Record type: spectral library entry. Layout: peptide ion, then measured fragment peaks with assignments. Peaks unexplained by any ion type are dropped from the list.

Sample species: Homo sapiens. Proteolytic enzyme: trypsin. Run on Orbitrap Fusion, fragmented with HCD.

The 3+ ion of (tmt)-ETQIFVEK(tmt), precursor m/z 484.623
120.080; 100 = F immonium
201.123; 1 = int VE-CO
219.149; 10 = int FV-CO
229.119; 1 = int VE
230.169; 21 = cleaved tag
244.157; 4 = y2-H2O++
247.144; 2 = int FV
331.216; 2 = a1
359.209; 8 = b1
376.275; 35 = y1
432.263; 2 = a2
442.246; 5 = b2-H2O
460.260; 20 = b2
487.305; 7 = y2-H2O
505.318; 59 = y2
560.321; 14 = a3
570.305; 5 = b3-H2O
588.318; 87 = b3
604.385; 36 = y3
673.408; 11 = a4
684.377; 1 = b4-NH3
701.401; 39 = b4
751.454; 13 = y4
820.471; 2 = a5
848.470; 7 = b5
Confidence: 0.99

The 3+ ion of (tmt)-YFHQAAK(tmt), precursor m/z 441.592
120.081; 9 = F immonium
230.170; 93 = cleaved tag
339.184; 10 = b3++
365.237; 19 = a1
376.276; 71 = y1
393.233; 70 = b1
403.214; 14 = b4++
435.918; 19 = precursor-NH3+++
447.312; 51 = y2
512.306; 22 = a2
518.347; 52 = y3
540.302; 100 = b2
629.381; 20 = y4-NH3
646.410; 13 = y4
649.366; 18 = a3
677.361; 33 = b3
Confidence: 0.99